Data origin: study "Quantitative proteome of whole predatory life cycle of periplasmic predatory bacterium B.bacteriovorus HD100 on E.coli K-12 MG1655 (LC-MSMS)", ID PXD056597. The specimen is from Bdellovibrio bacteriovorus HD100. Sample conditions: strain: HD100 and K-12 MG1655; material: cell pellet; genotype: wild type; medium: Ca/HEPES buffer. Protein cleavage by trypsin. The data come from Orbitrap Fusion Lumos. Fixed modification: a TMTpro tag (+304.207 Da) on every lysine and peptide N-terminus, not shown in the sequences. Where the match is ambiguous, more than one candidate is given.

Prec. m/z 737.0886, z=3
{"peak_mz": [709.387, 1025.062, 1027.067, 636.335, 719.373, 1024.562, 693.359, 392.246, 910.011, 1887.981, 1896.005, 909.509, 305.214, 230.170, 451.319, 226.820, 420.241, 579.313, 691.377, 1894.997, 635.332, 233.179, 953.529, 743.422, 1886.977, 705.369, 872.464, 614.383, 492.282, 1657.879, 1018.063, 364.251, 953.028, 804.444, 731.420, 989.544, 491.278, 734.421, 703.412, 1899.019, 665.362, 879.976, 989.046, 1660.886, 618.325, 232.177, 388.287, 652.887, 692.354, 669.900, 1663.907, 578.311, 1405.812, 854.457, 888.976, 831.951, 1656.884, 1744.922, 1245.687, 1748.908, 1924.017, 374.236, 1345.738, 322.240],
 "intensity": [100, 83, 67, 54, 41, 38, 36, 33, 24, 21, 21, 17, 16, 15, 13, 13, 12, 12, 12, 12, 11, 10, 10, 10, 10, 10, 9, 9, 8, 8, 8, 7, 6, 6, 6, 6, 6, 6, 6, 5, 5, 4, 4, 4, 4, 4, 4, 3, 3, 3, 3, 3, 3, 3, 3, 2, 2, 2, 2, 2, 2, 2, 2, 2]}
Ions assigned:
* 451.319 = y1 +K
* 614.383 = y2 +Y
* 743.422 = y3 +E
* 872.464 = y4 +E
* 652.887 = y5++ +K
* 1405.812 = y6 +T
* 703.412 = y6++
* 909.509 = y10++
* 392.246 = b1 +S
* 705.369 = b4 +PSE
* 804.444 = b5 +V
* 879.976 = b10++
* 854.457 = y4-H2O
* 364.251 = a1
* 731.420 = precursor-NH3+++
* 305.214 = intact tag
* 910.011 = y10++ isotope
Proposed peptides:
  SPSEVTKEEYK [99%]
Modifications: only the fixed ones | Elemental formula: C80[13C]21H164N16[15N]6O31 | Calculated mass: 2208.2459 Da | Error: -0.9 ppm | Share of listed intensity explained: 21% | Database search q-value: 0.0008 | Source protein: Chaperone protein HtpG (htpG, P61184) | Residues: 231-241 | Order not shown by the fragments: P2-E4